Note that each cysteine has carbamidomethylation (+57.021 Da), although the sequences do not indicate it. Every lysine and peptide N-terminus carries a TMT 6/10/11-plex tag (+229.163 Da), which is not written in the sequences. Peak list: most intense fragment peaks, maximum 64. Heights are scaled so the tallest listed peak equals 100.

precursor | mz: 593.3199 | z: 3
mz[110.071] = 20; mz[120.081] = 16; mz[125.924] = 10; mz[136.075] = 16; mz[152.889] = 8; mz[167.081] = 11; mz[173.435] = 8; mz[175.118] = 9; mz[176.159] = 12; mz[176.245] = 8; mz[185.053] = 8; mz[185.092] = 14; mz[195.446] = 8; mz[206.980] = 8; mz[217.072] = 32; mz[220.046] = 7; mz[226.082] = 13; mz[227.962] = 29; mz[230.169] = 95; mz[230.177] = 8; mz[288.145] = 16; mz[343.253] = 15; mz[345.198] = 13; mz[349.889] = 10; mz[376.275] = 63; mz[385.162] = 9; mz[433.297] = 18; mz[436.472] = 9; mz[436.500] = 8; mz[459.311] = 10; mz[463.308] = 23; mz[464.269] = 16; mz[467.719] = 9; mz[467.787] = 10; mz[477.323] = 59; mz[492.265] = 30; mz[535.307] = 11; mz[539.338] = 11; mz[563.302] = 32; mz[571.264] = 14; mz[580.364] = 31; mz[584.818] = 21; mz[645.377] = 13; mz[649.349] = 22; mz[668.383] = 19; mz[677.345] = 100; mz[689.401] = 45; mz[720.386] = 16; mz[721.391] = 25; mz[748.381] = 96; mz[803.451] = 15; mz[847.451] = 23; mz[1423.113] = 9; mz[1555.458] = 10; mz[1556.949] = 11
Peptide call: DFANAVQNPDTK
Posterior probability: 0.99
Chemical formula: C72[13C]8H126N18[15N]2O25 | Monoisotopic mass: 1776.9412 Da | Precursor mass error: -1.9 ppm | Matched intensity: 56% | Backbone bonds with an ion: 10 of 11 | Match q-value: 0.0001
Assigned peaks: [(120.081, "imm. F"), (230.169, "tag ion"), (345.198, "b1"), (376.275, "y1"), (459.311, "y2-H2O"), (464.269, "a2"), (477.323, "y2"), (492.265, "b2"), (535.307, "a3"), (563.302, "b3"), (649.349, "a4"), (677.345, "b4"), (689.401, "y4"), (720.386, "a5"), (748.381, "b5"), (803.451, "y5"), (847.451, "b6")]

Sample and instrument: This one is from Drosophila melanogaster. For digestion, trypsin was used. Fragmentation by HCD; spectra measured on Orbitrap Fusion.